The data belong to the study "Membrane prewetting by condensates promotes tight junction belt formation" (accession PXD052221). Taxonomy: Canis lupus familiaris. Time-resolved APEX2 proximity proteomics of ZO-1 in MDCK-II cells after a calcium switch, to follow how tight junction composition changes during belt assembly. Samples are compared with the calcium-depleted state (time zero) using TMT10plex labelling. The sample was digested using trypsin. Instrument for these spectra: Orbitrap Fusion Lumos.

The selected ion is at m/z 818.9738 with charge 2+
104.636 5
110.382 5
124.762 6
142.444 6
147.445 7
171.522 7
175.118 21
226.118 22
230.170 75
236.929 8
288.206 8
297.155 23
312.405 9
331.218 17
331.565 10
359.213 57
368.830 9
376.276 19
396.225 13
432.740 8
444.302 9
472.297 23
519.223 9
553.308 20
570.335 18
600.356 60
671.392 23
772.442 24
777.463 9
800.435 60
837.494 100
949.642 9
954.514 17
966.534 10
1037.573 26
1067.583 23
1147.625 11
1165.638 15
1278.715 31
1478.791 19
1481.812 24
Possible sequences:
- [+229.1629]-ELQAEPGLPGAAVR - strong
Modified residues: a TMT 6/10/11-plex tag on the N-terminus
Elemental formula: C69[13C]4H122N19[15N]O22
Calculated mass: 1635.9147 Da
Error: +11.2 ppm
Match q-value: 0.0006
Protein match: Kinesin family member 7 (KIF7, A0A8I3RQS5)
Protein's organism: Canis lupus
Stretches of unproven order: P6-G7, P9-V13
Peak labels:
837.49 y9
230.17 tag ion
600.36 b3
800.44 b5
359.21 b1
1278.72 y13
1037.57 y11
772.44 a5
297.16 internal PGAA
1067.58 b8
472.30 b2
671.39 b4
226.12 internal PGA
175.12 y1
553.31 y6-NH3
570.34 y6
954.51 b7
331.22 a1
1165.64 y12
396.23 internal PGAAV
1147.63 b9-NH3
966.53 y10
444.30 a2